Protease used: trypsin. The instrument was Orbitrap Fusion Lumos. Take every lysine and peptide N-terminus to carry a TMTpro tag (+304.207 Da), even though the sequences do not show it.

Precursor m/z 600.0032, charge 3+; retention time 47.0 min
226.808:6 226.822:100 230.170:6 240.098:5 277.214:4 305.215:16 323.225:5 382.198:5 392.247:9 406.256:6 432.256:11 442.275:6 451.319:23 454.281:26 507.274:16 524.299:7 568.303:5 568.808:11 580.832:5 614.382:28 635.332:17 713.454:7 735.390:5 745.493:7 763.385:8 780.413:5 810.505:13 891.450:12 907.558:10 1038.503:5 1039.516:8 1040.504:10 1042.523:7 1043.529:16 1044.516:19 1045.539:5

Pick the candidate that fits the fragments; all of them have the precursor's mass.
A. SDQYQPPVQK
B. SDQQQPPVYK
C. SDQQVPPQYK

Candidate B: SDQQQPPVYK.

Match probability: 0.99
Fragment annotation: 305.22 whole tag, 392.25 b1, 451.32 y1, 454.28 y5²⁺, 507.27 b2, 614.38 y2, 635.33 b3, 713.45 y3, 763.39 b4, 810.51 y4, 891.45 b5, 907.56 y5